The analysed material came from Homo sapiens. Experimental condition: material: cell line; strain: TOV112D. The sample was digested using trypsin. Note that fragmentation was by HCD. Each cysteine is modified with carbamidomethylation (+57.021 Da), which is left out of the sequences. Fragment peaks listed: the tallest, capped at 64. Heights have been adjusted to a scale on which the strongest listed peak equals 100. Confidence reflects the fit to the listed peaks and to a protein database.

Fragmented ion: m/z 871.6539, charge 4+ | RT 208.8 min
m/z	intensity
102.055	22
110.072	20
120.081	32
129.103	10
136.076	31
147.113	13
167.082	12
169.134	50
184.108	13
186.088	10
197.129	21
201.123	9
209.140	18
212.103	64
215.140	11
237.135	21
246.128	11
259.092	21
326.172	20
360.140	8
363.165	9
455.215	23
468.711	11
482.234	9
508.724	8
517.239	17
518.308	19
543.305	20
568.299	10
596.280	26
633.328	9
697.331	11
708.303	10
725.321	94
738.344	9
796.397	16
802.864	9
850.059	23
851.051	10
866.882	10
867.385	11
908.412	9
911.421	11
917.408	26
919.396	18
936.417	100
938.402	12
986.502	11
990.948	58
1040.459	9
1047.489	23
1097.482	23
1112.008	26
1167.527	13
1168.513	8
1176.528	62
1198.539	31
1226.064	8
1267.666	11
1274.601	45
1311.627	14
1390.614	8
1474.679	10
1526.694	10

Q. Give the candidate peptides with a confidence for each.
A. HVSGTNEPNPVEEIFTEEYLTGEDYDSQRK
Assignment confidence: very high

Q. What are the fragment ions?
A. immonium E 102.055, immonium H 110.072, immonium F 120.081, y1-H2O+ 129.103, immonium Y 136.076, y1+ 147.113, PV-CO internal 169.134, PN-CO internal 184.108, PV internal 197.129, a2+ 209.140, PN internal 212.103, LT internal 215.140, b2+ 237.135, EE internal 259.092, PVE internal 326.172, TEE internal 360.140, b7++ 363.165, PVEE internal 455.215, b9++ 468.711, b5+ 482.234, b10-NH3++ 508.724, b10++ 517.239, y4+ 518.308, PVEEI internal 568.299, b6+ 596.280, y5+ 633.328, a7+ 697.331, b7-NH3+ 708.303, b7+ 725.321, y6+ 796.397, y21+++ 850.059, y14++ 866.882, prec-NH3++++ 867.385, y15-H2O++ 908.412, y7+ 911.421, y15++ 917.408, b9-NH3+ 919.396, b9+ 936.417, y16++ 990.948, y8+ 1040.459, y17++ 1047.489, y9+ 1097.482, y18++ 1112.008, y19-H2O++ 1167.527, y19++ 1176.528, y10+ 1198.539, y20++ 1226.064, y21++ 1274.601, y11+ 1311.627, b13+ 1390.614, y12+ 1474.679

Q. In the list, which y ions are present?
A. y1, y4, y5, y6, y7, y8, y9, y10, y11, y12, y14, y15, y16, y17, y18, y19, y20 and y21.

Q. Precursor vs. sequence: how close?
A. The mass error is +3.3 ppm, as the calculated m/z is 871.6510.

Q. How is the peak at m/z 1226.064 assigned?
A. m/z 1226.064 is assigned as y20++, that is, the last 20 residues (VEEIFTEEYLTGEDYDSQRK), charge 2+.

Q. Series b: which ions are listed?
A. b2, b5, b6, b7, b9, b10 and b13.